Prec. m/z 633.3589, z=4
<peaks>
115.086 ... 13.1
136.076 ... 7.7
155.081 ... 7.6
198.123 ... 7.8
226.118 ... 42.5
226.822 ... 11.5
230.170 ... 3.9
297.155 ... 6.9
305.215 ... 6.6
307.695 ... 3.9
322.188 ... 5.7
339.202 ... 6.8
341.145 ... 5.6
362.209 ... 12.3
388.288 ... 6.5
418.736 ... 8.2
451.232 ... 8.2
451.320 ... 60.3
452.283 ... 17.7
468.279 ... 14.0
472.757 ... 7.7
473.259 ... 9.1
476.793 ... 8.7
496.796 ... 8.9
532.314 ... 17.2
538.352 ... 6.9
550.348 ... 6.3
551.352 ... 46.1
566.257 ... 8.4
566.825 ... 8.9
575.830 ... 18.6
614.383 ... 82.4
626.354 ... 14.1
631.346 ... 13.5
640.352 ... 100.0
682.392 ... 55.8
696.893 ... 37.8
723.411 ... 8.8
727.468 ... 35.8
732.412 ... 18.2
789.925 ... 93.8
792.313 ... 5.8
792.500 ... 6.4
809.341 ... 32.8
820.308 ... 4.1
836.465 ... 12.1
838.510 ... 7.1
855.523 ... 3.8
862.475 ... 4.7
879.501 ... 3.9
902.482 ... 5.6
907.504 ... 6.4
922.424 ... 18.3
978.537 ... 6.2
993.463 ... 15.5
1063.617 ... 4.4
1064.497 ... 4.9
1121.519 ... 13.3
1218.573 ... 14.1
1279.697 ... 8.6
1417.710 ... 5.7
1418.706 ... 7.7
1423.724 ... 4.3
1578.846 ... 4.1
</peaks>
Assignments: 136.076 -> imm(Y) | 198.123 -> int PQ-28 | 226.118 -> int PQ | 305.215 -> cleaved tag | 307.695 -> y2(2+) | 339.202 -> int PQL | 341.145 -> int DPQ | 362.209 -> b3(2+) | 451.320 -> y1 | 468.279 -> y5-17(2+) | 476.793 -> y5(2+) | 496.796 -> b6(2+) | 532.314 -> b7(2+) | 566.825 -> b8-18(2+) | 575.830 -> b8(2+) | 614.383 -> y2 | 631.346 -> b9-18(2+) | 640.352 -> b9(2+) | 696.893 -> b10(2+) | 723.411 -> b3 | 727.468 -> y3 | 732.412 -> b11(2+) | 789.925 -> b12(2+) | 855.523 -> y4 | 862.475 -> b5-17 | 879.501 -> b5 | 902.482 -> b14(2+) | 1063.617 -> b7 | 1279.697 -> b9 | 1578.846 -> b12
Best hit: (tmtpro)-RFDGVLASELADPQLYK(tmtpro)
Certainty: 99%
Share of listed intensity explained: 62% | Neutral mass: 2529.406 Da | Stretches of unproven order: R1-D3, G4-V5
Apparently also in the isolation window: (tmtpro)-FVMPGAALNEDEFR [z=3] - 322.188 -> y2 | 451.232 -> y3 | 551.352 -> b2 | 566.257 -> y4 | 682.392 -> b3 | 809.341 -> y6 | 836.465 -> b5 | 907.504 -> b6 | 922.424 -> y7 | 978.537 -> b7 | 993.463 -> y8 | 1064.497 -> y9 | 1121.519 -> y10 | 1218.573 -> y11

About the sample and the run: Protease: trypsin. MS instrument: Orbitrap Fusion Lumos.